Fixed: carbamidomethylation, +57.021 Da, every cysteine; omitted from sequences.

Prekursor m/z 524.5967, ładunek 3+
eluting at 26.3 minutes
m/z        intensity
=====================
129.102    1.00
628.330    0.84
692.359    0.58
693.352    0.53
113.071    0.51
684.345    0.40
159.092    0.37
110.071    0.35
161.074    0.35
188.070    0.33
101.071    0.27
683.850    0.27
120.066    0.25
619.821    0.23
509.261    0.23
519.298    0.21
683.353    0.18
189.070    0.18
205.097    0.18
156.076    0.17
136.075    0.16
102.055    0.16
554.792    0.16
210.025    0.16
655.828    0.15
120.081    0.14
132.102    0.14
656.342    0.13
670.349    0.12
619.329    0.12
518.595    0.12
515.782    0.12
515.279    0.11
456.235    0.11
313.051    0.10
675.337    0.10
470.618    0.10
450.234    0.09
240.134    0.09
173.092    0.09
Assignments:
m/z 205.10: y1 +W
m/z 515.28: y8(2+)
m/z 628.33: y10(2+) +PE
m/z 692.36: y11(2+) +Q
m/z 189.07: b2 +GM
m/z 655.83: b11(2+)
m/z 684.35: b12(2+) +G
m/z 619.33: y10-18(2+)
m/z 619.82: y10-17(2+)
m/z 683.35: y11-18(2+)
m/z 683.85: y11-17(2+)
m/z 675.34: b12-18(2+)
m/z 161.07: a2
m/z 518.60: parent-18(3+)
m/z 101.07: Imm-Q
m/z 102.06: Imm-E
m/z 159.09: Imm-W
m/z 515.78: y8(2+) M+1
Candidate: GMQPERTRPKEGW - 90%
Modified residues: none; Precursor mass error: +0.5 ppm; Explained intensity: 48%; Bond coverage: 5 of 12; Taxon: Homo sapiens; Neutral mass: 1570.768 Da; Specificity: one end was not made by the enzyme; Order not fixed by the main ion series: G1-M2, P4-E5, R6-E11

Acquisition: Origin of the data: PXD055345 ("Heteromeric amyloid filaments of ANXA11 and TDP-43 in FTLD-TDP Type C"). Sample from Homo sapiens. Sample details: material: prefrontal cortex, sarkosyl-insoluble filament extract; clinical group: FTLD-TDP type C; extract: sarkosyl-insoluble, chymotrypsin digest; fraction: 3. Enzyme used for proteolysis: chymotrypsin. Instrument = Q Exactive Plus; fragmentation = HCD.